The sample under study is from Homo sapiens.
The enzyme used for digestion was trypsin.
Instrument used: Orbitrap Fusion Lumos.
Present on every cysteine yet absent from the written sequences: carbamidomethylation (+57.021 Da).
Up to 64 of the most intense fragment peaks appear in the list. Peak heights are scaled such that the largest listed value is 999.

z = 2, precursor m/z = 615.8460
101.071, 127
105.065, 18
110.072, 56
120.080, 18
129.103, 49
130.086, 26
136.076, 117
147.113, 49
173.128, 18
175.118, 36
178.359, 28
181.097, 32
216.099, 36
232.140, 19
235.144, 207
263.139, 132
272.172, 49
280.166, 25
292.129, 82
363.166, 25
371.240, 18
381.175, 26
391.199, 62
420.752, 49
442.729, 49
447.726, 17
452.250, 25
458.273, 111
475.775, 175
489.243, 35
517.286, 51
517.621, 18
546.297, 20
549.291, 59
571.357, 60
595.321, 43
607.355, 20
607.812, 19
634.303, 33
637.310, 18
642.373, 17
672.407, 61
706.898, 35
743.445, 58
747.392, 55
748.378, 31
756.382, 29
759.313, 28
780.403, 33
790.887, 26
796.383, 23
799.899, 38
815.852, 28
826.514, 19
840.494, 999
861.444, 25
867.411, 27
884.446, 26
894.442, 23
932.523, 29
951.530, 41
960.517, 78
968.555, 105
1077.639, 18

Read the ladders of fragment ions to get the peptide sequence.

For the precursor at m/z 615.8460 in charge state 2+, the neutral mass is 1229.677 Da.

y series, reading in from the C-terminus, initial value water plus a proton (19.018):
y1 175.118: +156.100 = R
y2 272.172: +97.054 = P
y3 371.240: +99.068 = V
y4 458.273: +87.033 = S
y5 571.357: +113.084 = L/I
y6 672.407: +101.050 = T
y7 743.445: +71.038 = A
y8 840.494: +97.049 = P
y9 968.555: +128.061 = Q
Interval from the last y ion to the full peptide (MH+): 262.13 = a gap that fits V + Y (order open)

b ladder as read from the N-terminus, with a proton (1.007) as the base:
b2 263.139: +262.132 = a gap that fits V + Y (order open)
b3 391.199: +128.060 = Q

So far the sequence reads [gap 262.132]QPATLSVPR, with masses in place of the unread parts. L stands for leucine or isoleucine, which have the same mass.

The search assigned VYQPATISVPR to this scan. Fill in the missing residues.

- VY: calculated 262.132, observed 262.132
The peptide's calculated mass is 1229.677 Da.

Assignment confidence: 99%
What each peak is: 175.118 = y1 | 272.172 = y2 | 371.240 = y3 | 458.273 = y4 | 571.357 = y5 | 672.407 = y6 | 743.445 = y7 | 840.494 = y8 | 420.752 = y8^2 | 968.555 = y9 | 263.139 = b2 | 391.199 = b3 | 951.530 = y9-NH3 | 475.775 = y9-H2O^2 | 235.144 = a2 | 292.129 = YQ internal | 101.071 = imm(Q) | 136.076 = imm(Y)